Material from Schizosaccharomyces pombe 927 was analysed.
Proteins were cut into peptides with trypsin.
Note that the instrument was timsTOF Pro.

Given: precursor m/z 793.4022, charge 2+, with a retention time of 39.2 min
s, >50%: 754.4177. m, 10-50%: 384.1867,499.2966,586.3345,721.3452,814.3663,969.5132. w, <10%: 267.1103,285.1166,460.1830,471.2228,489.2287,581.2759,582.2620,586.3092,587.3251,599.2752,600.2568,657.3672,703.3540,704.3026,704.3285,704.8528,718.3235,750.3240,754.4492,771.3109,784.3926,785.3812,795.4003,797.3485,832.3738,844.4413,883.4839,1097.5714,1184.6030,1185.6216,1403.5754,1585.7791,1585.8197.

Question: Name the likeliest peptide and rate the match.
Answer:
  NTSVSQSQPASPNLR, 99%

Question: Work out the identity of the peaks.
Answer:
b3-H2O	285.12
b4-H2O	384.19
b5-H2O	471.22
b5	489.23
y4	499.30
y5	586.33
b6-H2O	599.28
b6-NH3	600.26
y6	657.37
b7	704.33
y7	754.42
precursor-H2O^2	784.39
b8-H2O	814.37
b8	832.37
y9	969.51
y10	1097.57
y11	1184.60

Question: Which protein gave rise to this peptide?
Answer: RNA-binding post-transcriptional regulator cip1 (cip1, O42923), residues 391 to 405.

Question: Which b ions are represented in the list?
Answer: b5, b7 and b8.